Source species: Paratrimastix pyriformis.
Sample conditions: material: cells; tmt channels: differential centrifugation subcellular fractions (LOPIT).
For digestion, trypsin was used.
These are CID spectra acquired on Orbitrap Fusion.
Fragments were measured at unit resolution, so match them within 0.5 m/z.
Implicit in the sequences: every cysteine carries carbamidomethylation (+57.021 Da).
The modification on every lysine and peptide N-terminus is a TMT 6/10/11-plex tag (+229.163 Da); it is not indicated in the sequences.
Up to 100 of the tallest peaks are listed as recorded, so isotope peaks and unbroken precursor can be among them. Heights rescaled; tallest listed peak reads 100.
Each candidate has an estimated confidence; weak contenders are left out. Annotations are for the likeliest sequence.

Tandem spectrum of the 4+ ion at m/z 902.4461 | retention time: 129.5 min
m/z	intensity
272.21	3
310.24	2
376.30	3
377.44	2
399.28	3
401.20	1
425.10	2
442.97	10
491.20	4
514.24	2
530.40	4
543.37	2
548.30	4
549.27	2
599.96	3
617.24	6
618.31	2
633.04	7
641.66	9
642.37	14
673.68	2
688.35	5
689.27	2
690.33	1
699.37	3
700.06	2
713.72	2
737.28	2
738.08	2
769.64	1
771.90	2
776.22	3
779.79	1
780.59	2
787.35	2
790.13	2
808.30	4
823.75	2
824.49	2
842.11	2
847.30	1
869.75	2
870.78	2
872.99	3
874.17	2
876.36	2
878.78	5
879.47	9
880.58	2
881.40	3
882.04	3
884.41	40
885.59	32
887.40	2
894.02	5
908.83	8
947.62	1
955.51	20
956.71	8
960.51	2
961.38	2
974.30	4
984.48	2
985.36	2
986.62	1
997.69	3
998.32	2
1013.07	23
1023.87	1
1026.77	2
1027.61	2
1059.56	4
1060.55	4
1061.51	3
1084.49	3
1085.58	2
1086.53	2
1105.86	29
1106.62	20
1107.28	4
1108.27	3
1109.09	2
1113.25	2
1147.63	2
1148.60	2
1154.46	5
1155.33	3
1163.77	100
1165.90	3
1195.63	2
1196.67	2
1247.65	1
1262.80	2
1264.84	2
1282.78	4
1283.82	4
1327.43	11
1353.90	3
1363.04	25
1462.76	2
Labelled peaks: 884.41 y8; 1105.86 b17^2; 955.51 y9; 442.97 y8^2; 641.66 y12^2; 956.71 y9+i; 617.24 y5; 688.35 y6; 530.40 y4; 1282.78 y12; 699.37 y13^2; 1084.49 y10; 881.40 b7-H2O; 272.21 y2; 689.27 y6+i; 618.31 y5+i
Peptide call: AQALGTQWIQVQHSMDWDPTEAPVASEEPR, near certain
Formula: C155[13C]4H241N42[15N]O51S; Monoisotopic mass: 3605.7412 Da; Matched intensity: 26%; From protein: Narbonolide/10-deoxymethynolide synthase PikA1 (PAPYR_8948, A0ABQ8U9J5); Residues: 7633-7662; Protein's organism: Paratrimastix pyriformis; Measured neutral mass: 3605.755 Da